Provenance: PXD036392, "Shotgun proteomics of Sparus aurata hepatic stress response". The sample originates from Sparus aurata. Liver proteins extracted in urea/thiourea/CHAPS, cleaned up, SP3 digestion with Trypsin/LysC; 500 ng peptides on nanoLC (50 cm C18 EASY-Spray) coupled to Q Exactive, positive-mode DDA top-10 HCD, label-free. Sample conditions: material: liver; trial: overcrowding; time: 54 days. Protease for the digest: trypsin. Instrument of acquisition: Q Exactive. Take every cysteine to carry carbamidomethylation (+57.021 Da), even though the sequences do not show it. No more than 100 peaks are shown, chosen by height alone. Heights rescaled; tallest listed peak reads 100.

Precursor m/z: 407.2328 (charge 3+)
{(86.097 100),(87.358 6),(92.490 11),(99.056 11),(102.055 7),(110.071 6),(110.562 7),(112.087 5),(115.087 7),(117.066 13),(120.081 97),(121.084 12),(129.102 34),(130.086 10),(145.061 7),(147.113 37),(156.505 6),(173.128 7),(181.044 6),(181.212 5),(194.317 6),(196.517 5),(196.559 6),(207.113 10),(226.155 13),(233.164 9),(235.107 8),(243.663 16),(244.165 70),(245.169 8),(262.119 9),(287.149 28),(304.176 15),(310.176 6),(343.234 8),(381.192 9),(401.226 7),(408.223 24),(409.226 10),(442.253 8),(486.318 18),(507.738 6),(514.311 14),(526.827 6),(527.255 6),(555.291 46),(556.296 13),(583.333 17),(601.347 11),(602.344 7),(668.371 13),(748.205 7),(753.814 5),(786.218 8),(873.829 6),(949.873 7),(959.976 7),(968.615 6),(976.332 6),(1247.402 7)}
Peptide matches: {"FRPLSFEVPK": "almost certain, 99%"}
Mods: none
Molecular formula: C59H90N14O14
Calculated mass: 1218.6761 Da
Error: +0.4 ppm
Bonds covered: 7 of 9
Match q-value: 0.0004
Taxon: Sparus aurata
Order taken from the database: F1-R2, F6-E7
Ion assignments:
ion	m/z
imm. L/I	86.097
imm. F	120.081
y(2)	244.165
y(1)	147.113
y(1)-H2O	129.102
b(2)-NH3	287.149
a(4)	486.318
b(5)-H2O	583.333
b(2)	304.176
b(4)	514.311
y(2)-H2O	226.155
imm. F isotope	121.084
b(5)	601.347
int. SF-CO	207.113
y(1)-NH3	130.086
y(3)	343.234
int. SF	235.107
y(2) isotope	245.169
b(5) isotope	602.344
b(3)	401.226
imm. E	102.055
y(5)^2+	310.176
imm. R-NH3	112.087